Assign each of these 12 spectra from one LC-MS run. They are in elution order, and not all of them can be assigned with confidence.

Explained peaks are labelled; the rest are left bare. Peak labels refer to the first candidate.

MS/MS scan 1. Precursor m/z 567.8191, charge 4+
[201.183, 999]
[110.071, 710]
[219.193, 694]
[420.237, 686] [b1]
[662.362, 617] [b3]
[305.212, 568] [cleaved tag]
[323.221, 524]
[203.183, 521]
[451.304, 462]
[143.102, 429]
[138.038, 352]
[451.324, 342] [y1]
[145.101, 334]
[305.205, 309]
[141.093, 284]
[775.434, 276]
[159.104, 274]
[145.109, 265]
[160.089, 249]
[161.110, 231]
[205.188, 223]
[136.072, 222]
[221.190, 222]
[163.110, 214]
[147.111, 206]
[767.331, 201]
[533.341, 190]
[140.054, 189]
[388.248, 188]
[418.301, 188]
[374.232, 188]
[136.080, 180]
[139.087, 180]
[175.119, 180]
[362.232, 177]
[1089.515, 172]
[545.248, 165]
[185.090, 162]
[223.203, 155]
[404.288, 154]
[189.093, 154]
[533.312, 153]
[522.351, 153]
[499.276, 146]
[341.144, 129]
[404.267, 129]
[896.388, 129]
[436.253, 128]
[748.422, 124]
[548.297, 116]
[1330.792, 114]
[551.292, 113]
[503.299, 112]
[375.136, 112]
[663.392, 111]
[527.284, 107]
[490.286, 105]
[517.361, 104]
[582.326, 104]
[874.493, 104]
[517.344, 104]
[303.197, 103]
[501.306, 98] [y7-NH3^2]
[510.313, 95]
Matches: {"(+304.21)-DIELVM(+15.99)TQAGVSRPK(+304.21)": "low, 45%"}

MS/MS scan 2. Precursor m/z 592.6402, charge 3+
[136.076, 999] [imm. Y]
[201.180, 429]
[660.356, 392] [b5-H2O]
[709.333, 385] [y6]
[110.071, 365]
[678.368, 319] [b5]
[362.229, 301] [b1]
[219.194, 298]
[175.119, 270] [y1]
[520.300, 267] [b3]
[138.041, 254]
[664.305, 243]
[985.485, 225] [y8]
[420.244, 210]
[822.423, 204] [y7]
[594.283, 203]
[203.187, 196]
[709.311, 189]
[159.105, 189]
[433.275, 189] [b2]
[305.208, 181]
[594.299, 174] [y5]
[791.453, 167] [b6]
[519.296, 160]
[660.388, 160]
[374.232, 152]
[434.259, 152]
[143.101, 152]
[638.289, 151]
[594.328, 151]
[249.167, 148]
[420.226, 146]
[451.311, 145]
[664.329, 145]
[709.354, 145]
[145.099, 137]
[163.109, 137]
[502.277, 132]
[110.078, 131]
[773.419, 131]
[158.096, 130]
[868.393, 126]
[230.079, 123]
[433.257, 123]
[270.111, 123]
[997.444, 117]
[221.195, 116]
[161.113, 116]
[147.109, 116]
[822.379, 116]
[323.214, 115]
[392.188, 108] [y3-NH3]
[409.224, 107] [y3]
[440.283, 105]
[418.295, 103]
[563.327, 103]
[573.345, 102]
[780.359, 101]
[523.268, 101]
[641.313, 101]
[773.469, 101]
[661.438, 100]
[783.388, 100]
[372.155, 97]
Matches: {"(+304.21)-GASASIYIDNAAYR": "fairly high, 95%"}

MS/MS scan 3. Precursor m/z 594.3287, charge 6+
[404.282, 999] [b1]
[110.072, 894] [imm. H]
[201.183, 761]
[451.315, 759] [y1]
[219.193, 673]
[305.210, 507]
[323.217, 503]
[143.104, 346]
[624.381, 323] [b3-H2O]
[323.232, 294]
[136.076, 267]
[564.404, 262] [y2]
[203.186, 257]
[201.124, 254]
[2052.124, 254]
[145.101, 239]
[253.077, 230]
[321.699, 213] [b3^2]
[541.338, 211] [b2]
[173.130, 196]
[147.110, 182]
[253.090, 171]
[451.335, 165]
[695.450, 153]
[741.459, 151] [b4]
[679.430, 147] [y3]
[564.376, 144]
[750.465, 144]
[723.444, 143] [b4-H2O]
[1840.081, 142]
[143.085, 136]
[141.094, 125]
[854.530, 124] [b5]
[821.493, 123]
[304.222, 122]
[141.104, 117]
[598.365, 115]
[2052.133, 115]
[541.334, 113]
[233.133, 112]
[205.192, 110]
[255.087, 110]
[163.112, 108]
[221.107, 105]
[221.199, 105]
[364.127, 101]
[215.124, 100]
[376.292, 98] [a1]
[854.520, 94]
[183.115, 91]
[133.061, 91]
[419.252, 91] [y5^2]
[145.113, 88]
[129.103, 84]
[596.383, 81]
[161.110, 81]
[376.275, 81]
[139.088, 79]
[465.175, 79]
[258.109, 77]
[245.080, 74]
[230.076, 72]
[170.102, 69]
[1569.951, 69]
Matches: {"(+304.21)-VHTVLIATQHDETVTNDK(+304.21)IASDLK(+304.21)": "fairly high, 90%"}

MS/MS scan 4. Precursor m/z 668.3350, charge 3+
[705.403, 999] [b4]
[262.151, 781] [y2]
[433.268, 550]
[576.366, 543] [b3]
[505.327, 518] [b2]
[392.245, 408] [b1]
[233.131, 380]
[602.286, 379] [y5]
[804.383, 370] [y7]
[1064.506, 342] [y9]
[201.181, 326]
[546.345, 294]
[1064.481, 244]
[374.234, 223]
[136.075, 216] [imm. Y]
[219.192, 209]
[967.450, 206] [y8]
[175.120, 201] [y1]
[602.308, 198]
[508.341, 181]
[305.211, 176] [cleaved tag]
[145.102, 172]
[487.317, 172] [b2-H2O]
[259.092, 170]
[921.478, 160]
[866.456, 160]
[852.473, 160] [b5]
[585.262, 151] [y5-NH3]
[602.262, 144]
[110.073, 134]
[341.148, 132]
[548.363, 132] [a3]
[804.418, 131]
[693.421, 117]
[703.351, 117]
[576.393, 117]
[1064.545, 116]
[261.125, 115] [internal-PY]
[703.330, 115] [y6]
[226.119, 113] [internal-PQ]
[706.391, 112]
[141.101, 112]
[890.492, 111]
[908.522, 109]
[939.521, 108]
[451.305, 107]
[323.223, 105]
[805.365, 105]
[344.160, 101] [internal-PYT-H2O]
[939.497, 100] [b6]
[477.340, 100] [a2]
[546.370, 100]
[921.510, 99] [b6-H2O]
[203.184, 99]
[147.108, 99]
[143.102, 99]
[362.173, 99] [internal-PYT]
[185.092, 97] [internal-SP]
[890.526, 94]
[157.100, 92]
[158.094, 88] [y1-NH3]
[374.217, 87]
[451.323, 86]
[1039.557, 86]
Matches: {"(+304.21)-SLAEFSPYTTPQDSR": "high, 99%"}

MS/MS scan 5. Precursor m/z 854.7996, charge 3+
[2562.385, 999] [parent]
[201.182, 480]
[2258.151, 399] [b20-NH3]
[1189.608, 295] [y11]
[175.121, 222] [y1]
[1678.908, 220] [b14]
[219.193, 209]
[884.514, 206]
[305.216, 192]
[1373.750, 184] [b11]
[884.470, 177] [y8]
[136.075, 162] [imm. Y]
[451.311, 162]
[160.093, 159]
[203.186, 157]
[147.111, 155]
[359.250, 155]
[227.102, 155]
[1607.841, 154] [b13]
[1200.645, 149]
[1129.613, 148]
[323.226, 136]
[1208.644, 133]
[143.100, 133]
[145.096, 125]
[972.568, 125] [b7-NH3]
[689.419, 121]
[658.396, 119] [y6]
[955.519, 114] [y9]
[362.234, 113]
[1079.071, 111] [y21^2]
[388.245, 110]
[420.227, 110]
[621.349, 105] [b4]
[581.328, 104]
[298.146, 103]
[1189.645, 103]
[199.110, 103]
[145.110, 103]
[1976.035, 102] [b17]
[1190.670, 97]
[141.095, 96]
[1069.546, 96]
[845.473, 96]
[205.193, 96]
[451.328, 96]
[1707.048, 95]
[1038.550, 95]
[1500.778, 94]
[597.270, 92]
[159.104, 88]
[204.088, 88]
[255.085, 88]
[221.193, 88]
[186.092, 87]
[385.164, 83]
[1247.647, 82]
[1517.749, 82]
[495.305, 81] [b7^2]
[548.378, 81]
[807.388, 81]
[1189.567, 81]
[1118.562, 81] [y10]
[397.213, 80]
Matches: {"(+304.21)-TGTGLVRPATDAYAPEAVEALR": "fairly high, 90%"}

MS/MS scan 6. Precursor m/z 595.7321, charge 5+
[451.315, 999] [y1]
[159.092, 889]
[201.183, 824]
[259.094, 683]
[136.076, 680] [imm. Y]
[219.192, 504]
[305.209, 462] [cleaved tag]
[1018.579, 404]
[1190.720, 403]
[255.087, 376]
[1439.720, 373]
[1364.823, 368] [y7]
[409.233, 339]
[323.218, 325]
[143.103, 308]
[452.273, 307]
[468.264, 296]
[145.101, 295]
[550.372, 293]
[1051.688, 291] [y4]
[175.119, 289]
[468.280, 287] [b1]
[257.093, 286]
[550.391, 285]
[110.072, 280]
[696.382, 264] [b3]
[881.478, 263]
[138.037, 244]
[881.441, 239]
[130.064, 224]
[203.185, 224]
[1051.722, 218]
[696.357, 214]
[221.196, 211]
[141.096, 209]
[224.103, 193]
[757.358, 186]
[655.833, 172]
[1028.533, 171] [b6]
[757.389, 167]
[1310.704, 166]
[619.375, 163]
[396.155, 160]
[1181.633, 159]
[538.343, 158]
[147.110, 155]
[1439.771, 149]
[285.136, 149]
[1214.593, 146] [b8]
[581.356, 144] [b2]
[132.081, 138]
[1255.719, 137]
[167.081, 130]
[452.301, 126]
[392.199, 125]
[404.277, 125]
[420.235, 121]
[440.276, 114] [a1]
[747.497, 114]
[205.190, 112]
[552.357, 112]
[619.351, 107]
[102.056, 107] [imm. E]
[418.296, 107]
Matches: {"(+304.21)-YIDANFEGPSLVPTDPAK(+304.21)K(+304.21)": "high, 99%"}

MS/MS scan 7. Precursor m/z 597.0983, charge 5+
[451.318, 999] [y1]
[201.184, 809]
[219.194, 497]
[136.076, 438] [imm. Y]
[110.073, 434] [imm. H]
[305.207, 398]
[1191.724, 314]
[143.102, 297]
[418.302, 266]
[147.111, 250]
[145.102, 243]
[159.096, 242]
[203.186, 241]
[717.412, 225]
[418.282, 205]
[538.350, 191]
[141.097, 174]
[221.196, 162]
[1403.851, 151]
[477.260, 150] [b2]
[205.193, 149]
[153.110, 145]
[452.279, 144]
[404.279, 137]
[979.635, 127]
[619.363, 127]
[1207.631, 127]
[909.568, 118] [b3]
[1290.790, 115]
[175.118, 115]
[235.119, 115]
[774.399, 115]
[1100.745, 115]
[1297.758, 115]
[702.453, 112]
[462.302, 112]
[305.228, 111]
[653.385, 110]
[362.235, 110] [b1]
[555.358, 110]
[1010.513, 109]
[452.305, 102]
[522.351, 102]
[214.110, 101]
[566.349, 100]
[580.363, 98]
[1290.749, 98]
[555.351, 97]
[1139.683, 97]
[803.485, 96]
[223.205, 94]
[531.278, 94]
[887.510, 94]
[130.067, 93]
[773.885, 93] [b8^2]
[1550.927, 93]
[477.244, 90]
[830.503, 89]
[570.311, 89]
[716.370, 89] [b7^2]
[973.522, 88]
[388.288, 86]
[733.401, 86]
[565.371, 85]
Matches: {"(+304.21)-GDK(+304.21)ETYEDFFMGM(+15.99)AHFK(+304.21)": "low, 50%", "(+304.21)-GDK(+304.21)ETYEDFFM(+15.99)GMAHFK(+304.21)": "low, 40%"}
Same sequence; the site is what is uncertain.

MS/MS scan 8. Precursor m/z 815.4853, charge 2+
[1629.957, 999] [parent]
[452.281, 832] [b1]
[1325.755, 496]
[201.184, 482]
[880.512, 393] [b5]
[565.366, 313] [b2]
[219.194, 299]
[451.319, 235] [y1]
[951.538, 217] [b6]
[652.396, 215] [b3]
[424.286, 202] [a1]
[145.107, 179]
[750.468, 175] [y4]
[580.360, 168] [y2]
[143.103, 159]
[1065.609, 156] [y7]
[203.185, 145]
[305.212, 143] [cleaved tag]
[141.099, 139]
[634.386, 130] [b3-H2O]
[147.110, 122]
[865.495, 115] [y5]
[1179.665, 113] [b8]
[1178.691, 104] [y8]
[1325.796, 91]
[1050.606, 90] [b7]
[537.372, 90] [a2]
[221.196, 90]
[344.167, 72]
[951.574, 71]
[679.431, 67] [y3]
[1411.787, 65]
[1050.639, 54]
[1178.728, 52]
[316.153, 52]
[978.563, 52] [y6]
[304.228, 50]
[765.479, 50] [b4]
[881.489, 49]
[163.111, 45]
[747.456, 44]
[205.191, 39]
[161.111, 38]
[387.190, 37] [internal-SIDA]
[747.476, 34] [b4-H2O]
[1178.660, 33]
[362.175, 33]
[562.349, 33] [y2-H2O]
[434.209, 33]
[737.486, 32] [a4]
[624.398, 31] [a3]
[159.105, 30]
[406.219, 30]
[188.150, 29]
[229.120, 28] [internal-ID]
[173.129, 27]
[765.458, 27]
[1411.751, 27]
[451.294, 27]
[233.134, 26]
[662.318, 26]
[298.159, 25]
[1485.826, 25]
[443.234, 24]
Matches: {"(+304.21)-FLSIDAVEK(+304.21)": "high, 99%"}

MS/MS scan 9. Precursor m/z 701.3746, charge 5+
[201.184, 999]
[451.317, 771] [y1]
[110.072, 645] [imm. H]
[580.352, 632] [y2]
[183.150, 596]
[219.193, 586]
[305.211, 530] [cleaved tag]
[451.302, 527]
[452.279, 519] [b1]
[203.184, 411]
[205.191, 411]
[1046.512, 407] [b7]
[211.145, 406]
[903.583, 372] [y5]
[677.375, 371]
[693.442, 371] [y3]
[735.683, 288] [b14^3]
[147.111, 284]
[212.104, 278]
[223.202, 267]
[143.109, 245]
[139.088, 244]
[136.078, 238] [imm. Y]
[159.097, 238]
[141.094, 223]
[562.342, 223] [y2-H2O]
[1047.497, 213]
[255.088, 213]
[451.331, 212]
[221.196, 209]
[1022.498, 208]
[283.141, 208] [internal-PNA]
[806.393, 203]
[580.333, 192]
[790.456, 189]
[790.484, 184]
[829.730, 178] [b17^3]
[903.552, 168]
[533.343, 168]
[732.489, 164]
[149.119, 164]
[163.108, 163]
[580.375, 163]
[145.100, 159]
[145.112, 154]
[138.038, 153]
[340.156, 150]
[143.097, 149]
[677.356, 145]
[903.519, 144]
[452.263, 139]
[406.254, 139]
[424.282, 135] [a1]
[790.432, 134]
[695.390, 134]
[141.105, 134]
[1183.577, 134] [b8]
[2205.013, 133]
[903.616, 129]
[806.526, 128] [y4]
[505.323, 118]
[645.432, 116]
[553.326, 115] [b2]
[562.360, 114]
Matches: {"(+304.21)-FTGTYGDHPDDK(+304.21)FDPNALPLIEK(+304.21)": "high, 99%"}

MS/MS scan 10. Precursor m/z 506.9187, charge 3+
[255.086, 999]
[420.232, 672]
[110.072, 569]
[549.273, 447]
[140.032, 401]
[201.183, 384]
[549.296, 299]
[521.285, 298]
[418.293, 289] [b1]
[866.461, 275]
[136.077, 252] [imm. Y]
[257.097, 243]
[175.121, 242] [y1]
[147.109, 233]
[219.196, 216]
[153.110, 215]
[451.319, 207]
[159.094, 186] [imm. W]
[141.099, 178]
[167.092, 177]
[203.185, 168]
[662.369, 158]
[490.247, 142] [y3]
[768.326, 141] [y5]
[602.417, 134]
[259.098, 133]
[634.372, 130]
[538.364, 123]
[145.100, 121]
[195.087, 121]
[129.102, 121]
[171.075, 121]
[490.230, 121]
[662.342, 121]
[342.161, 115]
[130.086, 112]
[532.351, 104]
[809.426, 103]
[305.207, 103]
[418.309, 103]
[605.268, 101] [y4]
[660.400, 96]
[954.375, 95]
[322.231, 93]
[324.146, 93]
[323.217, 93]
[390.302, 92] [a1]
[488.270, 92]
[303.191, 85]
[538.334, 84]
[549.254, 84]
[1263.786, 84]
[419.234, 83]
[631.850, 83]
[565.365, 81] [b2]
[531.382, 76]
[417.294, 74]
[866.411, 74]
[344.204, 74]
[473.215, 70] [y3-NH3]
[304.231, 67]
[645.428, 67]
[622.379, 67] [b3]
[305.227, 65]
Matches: {"(+304.21)-LFGEYDWER": "fairly high, 90%"}

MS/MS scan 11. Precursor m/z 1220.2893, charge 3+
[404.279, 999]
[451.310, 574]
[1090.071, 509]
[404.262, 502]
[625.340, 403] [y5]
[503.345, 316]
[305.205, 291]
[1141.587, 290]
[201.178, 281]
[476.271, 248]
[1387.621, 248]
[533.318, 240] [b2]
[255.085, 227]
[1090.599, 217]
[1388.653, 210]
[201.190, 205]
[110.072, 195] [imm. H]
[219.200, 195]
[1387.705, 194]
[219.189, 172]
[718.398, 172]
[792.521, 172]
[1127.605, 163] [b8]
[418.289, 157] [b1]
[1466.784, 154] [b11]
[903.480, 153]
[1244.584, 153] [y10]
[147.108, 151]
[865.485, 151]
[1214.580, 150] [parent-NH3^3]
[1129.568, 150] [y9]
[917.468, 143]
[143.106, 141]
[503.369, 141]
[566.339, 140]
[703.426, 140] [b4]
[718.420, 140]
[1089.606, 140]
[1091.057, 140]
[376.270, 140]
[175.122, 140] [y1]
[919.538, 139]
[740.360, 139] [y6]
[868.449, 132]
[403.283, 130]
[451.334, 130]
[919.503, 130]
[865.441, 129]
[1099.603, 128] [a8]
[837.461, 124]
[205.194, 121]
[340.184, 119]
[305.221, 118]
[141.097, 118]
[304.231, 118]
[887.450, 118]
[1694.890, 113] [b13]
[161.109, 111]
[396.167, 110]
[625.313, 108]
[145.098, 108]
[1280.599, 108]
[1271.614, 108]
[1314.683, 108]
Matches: {"(+304.21)-LDGLAESHPIEVEVNHAGEIDEIFDSISYR": "fairly high, 90%"}

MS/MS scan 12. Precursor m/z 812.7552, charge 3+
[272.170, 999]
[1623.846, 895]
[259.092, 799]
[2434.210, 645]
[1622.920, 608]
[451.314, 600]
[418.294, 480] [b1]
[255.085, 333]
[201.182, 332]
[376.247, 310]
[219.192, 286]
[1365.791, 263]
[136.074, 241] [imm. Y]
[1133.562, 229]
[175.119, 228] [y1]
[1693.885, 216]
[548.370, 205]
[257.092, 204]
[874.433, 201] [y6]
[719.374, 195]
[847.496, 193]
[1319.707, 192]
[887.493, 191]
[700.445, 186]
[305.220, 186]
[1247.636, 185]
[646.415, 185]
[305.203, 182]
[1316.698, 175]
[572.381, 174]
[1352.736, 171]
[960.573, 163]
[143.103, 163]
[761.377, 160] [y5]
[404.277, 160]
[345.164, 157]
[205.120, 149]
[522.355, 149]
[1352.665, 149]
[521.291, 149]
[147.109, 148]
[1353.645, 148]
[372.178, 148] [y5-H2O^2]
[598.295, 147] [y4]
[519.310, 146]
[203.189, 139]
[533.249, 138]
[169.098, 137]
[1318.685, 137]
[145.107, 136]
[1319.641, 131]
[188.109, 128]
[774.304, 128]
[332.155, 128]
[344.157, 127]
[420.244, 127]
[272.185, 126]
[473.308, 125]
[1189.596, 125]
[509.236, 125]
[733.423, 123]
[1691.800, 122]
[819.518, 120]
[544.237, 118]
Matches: {"(+304.21)-IPAGSSSATDLEEIYFEFR": "low, 45%", "(+304.21)-LPAGSSSATDLEEIYFEFR": "low, 45%"}
These differ only by I and L, which have the same mass.

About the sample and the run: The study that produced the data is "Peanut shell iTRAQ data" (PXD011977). Origin (species): Arachis hypogaea. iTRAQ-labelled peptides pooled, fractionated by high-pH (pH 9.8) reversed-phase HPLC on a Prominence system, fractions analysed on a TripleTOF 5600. Sample details: run type: fraction series; material: shell; extract: high-pH reversed-phase peptide fraction; itraq channels: mixed treatment conditions. The peptides come from proteins digested with trypsin. The data come from TripleTOF 5600.